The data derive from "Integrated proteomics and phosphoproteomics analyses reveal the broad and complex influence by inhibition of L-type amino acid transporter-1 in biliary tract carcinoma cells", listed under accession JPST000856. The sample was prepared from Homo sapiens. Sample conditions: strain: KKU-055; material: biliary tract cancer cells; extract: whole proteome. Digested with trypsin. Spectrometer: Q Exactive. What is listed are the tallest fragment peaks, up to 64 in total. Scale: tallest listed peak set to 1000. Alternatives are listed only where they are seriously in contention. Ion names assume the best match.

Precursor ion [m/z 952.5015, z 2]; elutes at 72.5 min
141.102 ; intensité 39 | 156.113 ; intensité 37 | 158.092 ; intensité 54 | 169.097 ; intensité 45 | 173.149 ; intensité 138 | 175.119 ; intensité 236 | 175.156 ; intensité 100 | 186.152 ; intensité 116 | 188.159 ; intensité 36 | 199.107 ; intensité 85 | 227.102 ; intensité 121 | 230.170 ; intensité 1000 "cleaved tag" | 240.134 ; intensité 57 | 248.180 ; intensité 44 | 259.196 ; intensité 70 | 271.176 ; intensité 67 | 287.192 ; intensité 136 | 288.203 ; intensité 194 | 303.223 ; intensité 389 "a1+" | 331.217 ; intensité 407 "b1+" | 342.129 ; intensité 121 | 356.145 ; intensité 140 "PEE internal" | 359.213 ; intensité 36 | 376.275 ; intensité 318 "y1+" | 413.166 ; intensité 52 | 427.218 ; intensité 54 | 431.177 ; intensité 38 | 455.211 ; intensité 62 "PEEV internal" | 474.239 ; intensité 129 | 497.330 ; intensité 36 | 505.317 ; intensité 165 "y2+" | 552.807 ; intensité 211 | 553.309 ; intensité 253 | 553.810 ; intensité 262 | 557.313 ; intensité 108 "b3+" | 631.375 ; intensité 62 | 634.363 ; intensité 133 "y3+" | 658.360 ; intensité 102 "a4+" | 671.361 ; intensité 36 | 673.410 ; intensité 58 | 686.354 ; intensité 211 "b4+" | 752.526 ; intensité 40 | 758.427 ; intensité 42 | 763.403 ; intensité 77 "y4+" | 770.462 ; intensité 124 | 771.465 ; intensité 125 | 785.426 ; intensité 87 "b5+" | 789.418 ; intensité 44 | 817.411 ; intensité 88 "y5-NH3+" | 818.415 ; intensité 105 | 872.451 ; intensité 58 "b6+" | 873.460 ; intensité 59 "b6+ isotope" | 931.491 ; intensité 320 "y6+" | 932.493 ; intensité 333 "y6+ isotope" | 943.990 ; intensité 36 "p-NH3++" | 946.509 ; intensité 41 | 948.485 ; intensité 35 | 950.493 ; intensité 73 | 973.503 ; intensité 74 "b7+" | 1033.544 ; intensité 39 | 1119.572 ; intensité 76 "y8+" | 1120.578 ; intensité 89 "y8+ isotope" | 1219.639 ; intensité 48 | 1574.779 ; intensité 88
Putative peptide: [TMT6plex]-TPEEVSTPAEEEK[TMT6plex]
Match confidence: confident
Mods: a TMT 6/10/11-plex tag on the N-terminus and a TMT 6/10/11-plex tag on K13 | Molecular formula: C76[13C]8H136N16[15N]2O31 | Calculated monoisotopic mass: 1902.9828 Da | Matched intensity: 54% | Measured neutral mass: 1902.988 Da | Stretches of unproven order: P2-E3, P8-A9